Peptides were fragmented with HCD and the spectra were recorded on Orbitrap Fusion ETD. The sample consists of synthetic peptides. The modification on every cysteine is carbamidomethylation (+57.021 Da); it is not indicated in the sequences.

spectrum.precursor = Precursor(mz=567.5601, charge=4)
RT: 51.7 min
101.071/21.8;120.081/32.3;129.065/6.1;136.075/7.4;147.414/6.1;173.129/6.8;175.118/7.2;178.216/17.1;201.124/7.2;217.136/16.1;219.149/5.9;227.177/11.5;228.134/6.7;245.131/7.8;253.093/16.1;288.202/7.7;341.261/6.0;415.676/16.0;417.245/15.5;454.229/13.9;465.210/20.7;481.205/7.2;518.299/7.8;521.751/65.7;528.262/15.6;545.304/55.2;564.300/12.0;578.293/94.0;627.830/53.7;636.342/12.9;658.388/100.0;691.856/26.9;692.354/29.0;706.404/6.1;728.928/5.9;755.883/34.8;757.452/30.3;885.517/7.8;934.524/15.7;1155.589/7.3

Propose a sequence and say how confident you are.
1) DHVEPDHVLIVQQVLQELR (0.99)

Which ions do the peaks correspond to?
175.118 -> y1 | 288.202 -> y2 | 417.245 -> y3 | 545.304 -> y4 | 658.388 -> y5 | 757.452 -> y6 | 885.517 -> y7 | 253.093 -> b2 | 481.205 -> b4 | 415.676 -> b7^2 | 465.210 -> b8^2 | 521.751 -> b9^2 | 1155.589 -> b10 | 578.293 -> b10^2 | 627.830 -> b11^2 | 691.856 -> b12^2 | 755.883 -> b13^2 | 227.177 -> internal LI | 228.134 -> internal VQ | 101.071 -> immonium Q | 692.354 -> b12^2+i

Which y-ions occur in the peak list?
y1, y2, y3, y4, y5, y6 and y7.